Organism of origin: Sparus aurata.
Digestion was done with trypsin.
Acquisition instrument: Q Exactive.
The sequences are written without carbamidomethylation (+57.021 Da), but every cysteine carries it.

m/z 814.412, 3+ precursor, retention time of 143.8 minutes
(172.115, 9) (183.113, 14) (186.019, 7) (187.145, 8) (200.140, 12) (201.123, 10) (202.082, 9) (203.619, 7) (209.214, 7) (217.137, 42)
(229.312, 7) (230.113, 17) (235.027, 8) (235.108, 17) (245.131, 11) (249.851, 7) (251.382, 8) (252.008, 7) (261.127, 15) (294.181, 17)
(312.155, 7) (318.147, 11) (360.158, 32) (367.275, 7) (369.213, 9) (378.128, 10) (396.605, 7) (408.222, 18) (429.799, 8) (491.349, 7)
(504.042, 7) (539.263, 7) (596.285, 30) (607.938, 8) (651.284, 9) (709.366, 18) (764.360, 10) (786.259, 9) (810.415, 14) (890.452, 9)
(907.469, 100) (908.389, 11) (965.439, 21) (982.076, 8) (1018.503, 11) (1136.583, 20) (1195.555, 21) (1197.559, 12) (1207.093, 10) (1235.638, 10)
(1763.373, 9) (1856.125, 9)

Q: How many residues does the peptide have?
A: It has 22 residues.

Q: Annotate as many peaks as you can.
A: y2 +FK 294.181; y3 +N 408.222; y4 +M 539.263; y5 +G 596.285; y6 +I 709.366; y7 +T 810.415; y8 +P 907.469; y10 +TQ 1136.583; y11 +V 1235.638; b2 +ML 245.131; b3 +D 360.158; b6 +FSG 651.284; b7 +L 764.360; b9 +SN 965.439; y9-NH3 1018.503; a2 217.137; LS-H2O internal 183.113; LS internal 201.123; SN internal 202.082; TQ internal 230.113; FS internal 235.108; PTIG internal 369.213

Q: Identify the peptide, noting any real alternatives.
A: {"MLDFSGLSNLQVTQPTIGMNFK": "secure"}

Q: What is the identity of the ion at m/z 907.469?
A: The m/z 907.469 peak is y8, meaning the last 8 residues (PTIGMNFK), charge 1+.

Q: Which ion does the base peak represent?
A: The signal at m/z 907.469 corresponds to y8, namely the last 8 residues (PTIGMNFK), charge 1+.